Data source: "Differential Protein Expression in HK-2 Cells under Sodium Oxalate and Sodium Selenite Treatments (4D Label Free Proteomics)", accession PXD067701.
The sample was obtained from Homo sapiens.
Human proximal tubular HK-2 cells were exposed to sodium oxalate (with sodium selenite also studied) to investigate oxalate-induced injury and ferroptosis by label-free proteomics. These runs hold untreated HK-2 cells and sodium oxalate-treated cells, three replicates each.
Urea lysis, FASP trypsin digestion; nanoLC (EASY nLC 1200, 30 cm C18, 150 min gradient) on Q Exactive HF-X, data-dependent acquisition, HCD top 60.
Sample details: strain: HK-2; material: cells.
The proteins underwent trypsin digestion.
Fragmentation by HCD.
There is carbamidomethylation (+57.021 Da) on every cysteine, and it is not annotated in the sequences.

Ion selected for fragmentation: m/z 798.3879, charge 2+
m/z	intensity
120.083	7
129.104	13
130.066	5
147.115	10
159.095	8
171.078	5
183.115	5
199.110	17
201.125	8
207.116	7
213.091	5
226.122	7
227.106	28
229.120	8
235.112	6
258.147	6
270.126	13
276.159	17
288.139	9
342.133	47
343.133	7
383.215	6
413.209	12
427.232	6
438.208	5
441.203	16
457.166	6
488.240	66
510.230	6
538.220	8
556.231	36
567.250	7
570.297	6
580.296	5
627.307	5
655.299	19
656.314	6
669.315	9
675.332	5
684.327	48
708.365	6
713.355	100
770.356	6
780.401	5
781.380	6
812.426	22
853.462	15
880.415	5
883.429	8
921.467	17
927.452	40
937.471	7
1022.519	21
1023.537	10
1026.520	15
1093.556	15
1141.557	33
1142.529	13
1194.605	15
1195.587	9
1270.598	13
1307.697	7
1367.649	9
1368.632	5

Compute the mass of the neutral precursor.
It is 1594.761 Da, since (m/z − 1.00728) × 2 gives that value.

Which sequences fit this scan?
LDPEDVDVPQPDEK
Match probability: 0.99
Runners-up: none

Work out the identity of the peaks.
713.355,y6
488.240,y4
684.327,y12 2+
342.133,int(DPE)
927.452,y8
556.231,int(PEDVD)
1141.557,y10
227.106,int(PE)
812.426,y7
655.299,int(PEDVDV)
276.159,y2
199.110,int(PE-CO)
441.203,int(PEDV)
1026.520,y9
129.104,y1-H2O
1270.598,y11
147.115,y1
669.315,b6
1367.649,y12
229.120,b2
201.125,a2
567.250,int(PQPDE)
226.122,int(PQ)
258.147,y2-H2O
213.091,int(DP)
675.332,y12-H2O 2+